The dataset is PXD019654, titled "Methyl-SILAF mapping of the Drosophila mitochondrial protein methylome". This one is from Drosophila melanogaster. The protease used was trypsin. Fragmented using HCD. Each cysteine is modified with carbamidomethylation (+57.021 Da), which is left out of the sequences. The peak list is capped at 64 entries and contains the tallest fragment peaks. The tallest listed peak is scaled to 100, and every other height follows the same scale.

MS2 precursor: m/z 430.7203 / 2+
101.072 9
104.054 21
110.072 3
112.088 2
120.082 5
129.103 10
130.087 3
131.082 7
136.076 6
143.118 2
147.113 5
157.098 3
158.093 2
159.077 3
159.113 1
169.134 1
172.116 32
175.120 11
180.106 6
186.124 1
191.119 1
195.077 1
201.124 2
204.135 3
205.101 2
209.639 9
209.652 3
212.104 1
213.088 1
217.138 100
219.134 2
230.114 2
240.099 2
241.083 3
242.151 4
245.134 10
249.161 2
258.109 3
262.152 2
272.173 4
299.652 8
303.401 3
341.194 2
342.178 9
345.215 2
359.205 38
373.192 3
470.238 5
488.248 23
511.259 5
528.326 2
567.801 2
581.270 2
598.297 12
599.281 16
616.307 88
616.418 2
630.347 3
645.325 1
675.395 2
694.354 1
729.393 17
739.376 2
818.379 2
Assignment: MIQEPSR (confident, 99%)
Mods: none
Elemental formula: C35H61N11O12S
Theoretical neutral mass: 859.4222 Da
Matched intensity: 69%
Backbone bonds with an ion: 6 of 6
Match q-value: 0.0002
Taxon: Drosophila melanogaster
Fragment annotation:
101.072 → imm(Q)
104.054 → imm(M)
112.088 → imm(R-NH3)
158.093 → y1-NH3
175.120 → y1
217.138 → a2
230.114 → int QE-CO
240.099 → int QE-H2O
242.151 → int IQ
245.134 → b2
258.109 → int QE
262.152 → y2
299.652 → y5-H2O²⁺
341.194 → y3-H2O
342.178 → y3-NH3
359.205 → y3
373.192 → b3
470.238 → y4-H2O
488.248 → y4
598.297 → y5-H2O
616.307 → y5
729.393 → y6